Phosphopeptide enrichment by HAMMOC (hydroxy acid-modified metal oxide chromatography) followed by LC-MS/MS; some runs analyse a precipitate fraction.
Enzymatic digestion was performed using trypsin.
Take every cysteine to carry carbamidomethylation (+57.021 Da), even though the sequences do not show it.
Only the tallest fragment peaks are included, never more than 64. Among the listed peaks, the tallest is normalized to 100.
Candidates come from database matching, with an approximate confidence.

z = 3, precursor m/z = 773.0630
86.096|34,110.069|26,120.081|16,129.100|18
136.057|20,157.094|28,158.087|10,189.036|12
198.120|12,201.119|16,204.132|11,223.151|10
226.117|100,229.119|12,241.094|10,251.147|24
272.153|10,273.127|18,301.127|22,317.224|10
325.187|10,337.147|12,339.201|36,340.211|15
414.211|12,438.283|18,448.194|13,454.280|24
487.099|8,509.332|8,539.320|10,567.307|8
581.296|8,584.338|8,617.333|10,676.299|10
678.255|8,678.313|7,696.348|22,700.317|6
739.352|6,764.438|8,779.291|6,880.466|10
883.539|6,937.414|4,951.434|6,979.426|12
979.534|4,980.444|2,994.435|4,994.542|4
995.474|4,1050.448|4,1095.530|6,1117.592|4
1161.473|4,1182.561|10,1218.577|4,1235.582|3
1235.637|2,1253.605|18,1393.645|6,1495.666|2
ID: GVVPQLVEEIASTDDFYHLGK
Chance of being right: 0.99
Calculated monoisotopic mass: 2316.1638 Da
Mass error: +1.5 ppm
Intensity explained: 38%
Cleavages seen: 11 of 20
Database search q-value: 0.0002
Neutral mass: 2316.167 Da
What each peak is: immonium L/I at 86.10 | immonium H at 110.07 | immonium F at 120.08 | a2 at 129.10 | b2 at 157.09 | y2 at 204.13 | y3 at 317.22 | int VPQ at 325.19 | int PQL at 339.20 | int YHL at 414.21 | int FYH at 448.19 | y4 at 454.28 | y5 at 617.33 | y13-H2O 2+ at 739.35 | y6 at 764.44 | y8 at 994.44 | y9 at 1095.53 | b11-H2O at 1117.59 | y10 at 1182.56 | y11-H2O at 1235.58 | y11 at 1253.61 | y13 at 1495.67